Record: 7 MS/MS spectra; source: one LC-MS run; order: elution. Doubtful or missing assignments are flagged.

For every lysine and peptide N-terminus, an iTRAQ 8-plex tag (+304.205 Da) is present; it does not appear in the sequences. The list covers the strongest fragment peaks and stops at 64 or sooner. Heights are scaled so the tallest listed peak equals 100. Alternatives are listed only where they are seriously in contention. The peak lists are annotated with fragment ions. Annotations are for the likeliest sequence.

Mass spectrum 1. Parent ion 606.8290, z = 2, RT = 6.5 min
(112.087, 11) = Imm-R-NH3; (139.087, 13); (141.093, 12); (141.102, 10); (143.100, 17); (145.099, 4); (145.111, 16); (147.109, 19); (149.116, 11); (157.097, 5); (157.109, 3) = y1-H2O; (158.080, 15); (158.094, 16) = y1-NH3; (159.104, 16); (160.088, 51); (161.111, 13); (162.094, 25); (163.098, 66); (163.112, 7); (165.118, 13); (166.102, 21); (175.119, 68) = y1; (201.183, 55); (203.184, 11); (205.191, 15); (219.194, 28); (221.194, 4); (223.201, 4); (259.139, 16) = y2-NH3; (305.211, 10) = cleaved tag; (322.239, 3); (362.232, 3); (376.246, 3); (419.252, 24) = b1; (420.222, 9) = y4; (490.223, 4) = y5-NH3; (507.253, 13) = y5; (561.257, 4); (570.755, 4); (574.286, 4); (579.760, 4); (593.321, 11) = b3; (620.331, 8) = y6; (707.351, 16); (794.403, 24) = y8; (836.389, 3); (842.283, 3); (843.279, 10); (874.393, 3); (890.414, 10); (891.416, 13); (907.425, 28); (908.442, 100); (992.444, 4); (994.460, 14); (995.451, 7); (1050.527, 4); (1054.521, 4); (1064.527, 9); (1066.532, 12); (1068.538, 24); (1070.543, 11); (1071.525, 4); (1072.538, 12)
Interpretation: NSSISGSTR [leaning]

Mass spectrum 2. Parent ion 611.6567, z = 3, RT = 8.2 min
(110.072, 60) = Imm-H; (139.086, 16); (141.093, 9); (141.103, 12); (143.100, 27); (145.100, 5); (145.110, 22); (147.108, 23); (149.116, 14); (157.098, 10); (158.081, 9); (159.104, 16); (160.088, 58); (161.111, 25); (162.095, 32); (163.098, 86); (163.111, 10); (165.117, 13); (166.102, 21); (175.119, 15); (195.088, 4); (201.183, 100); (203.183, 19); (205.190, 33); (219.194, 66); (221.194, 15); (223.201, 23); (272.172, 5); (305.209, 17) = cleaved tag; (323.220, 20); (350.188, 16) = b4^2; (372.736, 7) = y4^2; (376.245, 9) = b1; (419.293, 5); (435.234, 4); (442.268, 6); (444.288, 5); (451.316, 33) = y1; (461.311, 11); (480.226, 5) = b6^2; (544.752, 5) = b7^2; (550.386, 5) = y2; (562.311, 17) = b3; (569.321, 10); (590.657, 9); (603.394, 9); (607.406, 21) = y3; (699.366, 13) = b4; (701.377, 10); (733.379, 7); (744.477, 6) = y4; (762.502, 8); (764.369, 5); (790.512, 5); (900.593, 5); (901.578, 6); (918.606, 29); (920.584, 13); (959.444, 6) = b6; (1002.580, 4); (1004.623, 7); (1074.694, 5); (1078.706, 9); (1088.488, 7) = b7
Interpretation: AGEHMEEHGVK selected as M+1 [fairly confident]

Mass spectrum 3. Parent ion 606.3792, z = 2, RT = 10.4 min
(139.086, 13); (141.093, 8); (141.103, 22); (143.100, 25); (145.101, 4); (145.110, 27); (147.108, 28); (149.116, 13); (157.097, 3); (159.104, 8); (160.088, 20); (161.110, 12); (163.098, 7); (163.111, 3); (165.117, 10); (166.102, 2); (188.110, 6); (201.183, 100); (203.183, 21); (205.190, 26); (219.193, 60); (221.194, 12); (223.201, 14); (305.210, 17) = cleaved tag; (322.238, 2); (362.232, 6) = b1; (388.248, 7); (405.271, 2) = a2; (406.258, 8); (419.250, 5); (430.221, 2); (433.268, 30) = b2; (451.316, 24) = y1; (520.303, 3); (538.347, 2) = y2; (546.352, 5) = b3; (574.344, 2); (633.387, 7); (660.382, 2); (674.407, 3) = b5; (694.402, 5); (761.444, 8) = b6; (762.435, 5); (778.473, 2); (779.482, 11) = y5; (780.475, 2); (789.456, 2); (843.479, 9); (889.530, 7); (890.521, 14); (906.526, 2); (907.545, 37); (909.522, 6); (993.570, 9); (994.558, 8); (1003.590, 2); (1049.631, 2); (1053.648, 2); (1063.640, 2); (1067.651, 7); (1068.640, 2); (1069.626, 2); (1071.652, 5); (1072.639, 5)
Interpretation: GALAGSK [leaning]

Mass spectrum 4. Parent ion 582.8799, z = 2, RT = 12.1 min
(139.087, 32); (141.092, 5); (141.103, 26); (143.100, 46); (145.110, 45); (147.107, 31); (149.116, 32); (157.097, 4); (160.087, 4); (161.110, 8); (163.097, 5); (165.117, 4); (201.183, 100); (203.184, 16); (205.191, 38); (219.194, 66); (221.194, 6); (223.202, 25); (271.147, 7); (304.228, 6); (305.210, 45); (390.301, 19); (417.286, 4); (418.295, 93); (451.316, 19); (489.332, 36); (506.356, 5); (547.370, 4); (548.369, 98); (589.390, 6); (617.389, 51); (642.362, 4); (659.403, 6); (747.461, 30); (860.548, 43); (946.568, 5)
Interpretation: no confident match

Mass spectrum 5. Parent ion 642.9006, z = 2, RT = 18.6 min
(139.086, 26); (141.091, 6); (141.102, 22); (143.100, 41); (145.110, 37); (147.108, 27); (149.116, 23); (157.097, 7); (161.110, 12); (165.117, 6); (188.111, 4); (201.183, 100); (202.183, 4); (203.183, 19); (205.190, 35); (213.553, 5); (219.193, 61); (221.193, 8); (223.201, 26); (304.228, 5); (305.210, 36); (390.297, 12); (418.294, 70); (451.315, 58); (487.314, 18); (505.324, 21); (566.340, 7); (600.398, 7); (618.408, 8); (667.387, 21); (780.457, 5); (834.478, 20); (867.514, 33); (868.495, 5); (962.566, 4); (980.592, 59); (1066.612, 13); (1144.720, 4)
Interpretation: no peptide assigned

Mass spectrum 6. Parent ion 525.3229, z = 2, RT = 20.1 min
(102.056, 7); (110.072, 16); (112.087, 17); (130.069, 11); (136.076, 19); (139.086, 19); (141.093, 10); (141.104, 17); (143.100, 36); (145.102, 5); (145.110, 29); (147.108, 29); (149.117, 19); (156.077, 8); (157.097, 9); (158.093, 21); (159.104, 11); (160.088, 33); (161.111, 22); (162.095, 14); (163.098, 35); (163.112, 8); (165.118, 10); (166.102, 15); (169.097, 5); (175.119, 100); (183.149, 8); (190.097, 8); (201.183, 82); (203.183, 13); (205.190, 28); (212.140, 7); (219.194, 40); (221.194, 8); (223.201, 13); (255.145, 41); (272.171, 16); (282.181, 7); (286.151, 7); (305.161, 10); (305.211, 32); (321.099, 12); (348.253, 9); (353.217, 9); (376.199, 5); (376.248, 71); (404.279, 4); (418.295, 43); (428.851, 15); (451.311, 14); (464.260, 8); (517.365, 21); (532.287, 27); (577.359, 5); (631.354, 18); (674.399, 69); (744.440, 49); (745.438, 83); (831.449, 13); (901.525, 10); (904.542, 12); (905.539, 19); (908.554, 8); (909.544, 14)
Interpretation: no reliable match

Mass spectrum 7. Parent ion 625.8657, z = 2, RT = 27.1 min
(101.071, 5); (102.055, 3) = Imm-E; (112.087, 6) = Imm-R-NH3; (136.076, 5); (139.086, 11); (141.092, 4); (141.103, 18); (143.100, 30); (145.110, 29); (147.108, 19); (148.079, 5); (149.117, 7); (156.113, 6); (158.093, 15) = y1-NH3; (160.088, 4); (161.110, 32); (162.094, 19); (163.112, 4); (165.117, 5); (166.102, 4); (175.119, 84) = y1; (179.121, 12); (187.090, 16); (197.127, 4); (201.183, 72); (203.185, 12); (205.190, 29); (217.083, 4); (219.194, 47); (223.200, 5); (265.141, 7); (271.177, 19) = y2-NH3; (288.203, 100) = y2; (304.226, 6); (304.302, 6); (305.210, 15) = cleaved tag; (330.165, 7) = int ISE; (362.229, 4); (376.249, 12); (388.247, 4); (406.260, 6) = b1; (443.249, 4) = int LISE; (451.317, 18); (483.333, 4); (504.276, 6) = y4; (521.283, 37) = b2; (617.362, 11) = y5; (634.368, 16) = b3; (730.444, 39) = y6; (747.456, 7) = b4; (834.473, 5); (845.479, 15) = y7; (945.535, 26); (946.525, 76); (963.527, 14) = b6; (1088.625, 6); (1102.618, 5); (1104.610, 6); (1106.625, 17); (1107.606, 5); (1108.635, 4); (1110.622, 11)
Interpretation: TDLISEIR [fairly confident]

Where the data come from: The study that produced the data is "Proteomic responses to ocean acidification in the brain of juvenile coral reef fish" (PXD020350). Source organism: Acanthochromis polyacanthus. Whole brain proteins from AllPrep flow-through, acetone precipitated, urea lysis, trypsin digestion, Sep-Pak desalting, iTRAQ 8-plex labelling of pooled samples, SCX fractionation into 15 fractions, nanoLC-MS/MS on Q Exactive HF, positive mode, top-10 HCD, three technical replicates. Conditions of this sample: material: whole brain; time: juvenile, 5 weeks old; extract: protein, tryptic peptides, SCX fractionated; mixed channels: control and elevated CO2 (short-term, long-term, inter-generational) for sensitive and tolerant parental phenotypes. Enzyme used for proteolysis: trypsin. The mass spectrometer was Q Exactive HF.